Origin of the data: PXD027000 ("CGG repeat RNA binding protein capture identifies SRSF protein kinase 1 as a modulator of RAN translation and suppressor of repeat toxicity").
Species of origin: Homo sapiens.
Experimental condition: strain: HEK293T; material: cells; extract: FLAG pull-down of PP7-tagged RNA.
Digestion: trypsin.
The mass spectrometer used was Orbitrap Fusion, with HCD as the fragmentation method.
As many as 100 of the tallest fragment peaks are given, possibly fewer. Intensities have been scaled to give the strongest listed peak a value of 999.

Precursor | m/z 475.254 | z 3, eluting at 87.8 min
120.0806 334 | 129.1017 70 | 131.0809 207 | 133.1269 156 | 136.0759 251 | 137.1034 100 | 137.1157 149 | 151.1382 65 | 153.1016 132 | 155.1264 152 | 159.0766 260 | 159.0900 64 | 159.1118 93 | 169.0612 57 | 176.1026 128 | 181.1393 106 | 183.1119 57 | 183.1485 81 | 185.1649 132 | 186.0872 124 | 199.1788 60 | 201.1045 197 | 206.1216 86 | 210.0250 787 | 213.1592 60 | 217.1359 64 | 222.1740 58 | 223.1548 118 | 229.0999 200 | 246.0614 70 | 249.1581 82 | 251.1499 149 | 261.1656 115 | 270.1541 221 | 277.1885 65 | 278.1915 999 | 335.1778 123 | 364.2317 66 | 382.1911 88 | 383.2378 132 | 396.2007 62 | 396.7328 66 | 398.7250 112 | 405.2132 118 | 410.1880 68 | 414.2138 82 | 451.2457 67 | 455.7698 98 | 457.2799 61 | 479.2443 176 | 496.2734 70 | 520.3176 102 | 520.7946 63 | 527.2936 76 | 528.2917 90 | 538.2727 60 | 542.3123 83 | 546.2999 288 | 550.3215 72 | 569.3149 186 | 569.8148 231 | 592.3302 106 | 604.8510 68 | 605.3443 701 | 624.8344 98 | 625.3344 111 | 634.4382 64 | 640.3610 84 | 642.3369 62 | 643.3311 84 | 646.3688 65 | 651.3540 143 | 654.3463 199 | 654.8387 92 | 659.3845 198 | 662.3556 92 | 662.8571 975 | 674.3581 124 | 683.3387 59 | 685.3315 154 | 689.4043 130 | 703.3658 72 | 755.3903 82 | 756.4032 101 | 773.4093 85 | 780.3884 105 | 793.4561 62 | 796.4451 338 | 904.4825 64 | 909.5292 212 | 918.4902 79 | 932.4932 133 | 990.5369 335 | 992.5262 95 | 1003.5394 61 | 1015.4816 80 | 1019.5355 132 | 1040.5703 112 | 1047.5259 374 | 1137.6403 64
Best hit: TGQPMIHIYLDK(+8)
Confidence: 99%
Share of listed intensity explained: 27%
Measured neutral mass: 1422.740 Da
Stretches of unproven order: T1-G2
Ion assignments:
155.1264  y1
270.1541  y2
383.2378  y3
546.2999  y4
659.3845  y5
796.4451  y6
398.7250  y6++
909.5292  y7
1040.5703  y8
569.3149  y9++
159.0766  b2
137.1157  y1-H2O
528.2917  y4-H2O
624.8344  y10-NH3++
131.0809  a2
364.2317  int IHI
382.1911  int MIH
414.2138  int HIY
479.2443  int PMIH
592.3302  int PMIHI
755.3903  int PMIHIY
136.0759  Y immonium
569.8148  y9++ 13C
625.3344  y10-NH3++ 13C